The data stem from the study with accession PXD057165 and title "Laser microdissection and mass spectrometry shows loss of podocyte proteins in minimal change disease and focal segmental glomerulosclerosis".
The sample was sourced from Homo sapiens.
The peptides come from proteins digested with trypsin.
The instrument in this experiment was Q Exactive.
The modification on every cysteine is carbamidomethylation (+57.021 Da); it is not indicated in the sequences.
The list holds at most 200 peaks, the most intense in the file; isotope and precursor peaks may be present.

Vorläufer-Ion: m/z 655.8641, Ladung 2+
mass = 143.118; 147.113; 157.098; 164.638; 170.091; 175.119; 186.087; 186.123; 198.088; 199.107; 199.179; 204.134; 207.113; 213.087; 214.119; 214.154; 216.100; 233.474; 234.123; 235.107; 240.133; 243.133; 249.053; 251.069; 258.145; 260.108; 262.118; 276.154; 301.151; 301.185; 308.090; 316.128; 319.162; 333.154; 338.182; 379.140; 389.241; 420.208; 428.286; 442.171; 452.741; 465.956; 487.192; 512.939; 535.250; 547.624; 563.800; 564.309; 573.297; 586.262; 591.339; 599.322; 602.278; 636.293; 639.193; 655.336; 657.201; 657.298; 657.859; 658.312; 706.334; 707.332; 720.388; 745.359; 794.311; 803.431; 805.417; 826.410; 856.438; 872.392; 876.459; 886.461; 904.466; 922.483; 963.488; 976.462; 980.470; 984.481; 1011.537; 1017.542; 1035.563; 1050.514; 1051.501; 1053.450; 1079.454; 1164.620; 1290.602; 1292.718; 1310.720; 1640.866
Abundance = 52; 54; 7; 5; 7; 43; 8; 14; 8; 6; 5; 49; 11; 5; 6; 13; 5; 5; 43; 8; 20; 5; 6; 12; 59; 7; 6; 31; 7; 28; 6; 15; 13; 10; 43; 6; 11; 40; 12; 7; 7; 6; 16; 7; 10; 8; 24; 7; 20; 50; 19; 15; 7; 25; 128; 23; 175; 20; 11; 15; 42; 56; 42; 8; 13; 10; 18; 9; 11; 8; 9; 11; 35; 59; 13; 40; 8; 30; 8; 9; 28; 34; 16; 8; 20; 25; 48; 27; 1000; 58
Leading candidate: LAK[Methyl]TYETTLEK (strong, 90%)
Modifications: methylation on K3
Theoretical neutral mass: 1309.7129 Da
Precursor mass error: +0.5 ppm
Matched intensity: 49%
Backbone bonds with an ion: 9 of 10
Protein's organism: Homo sapiens
Assignments: {"147.113": "y(1)", "258.145": "y(2)-18", "276.154": "y(2)", "389.241": "y(3)", "428.286": "b(4)", "452.741": "b(8)-18^2", "563.800": "y(9)^2", "591.339": "b(5)", "599.322": "y(10)^2", "720.388": "b(6)", "803.431": "b(7)-18", "904.466": "b(8)-18", "922.483": "b(8)", "984.481": "y(8)", "1017.542": "b(9)-18", "1035.563": "b(9)", "1164.620": "b(10)", "1310.720": "precursor"}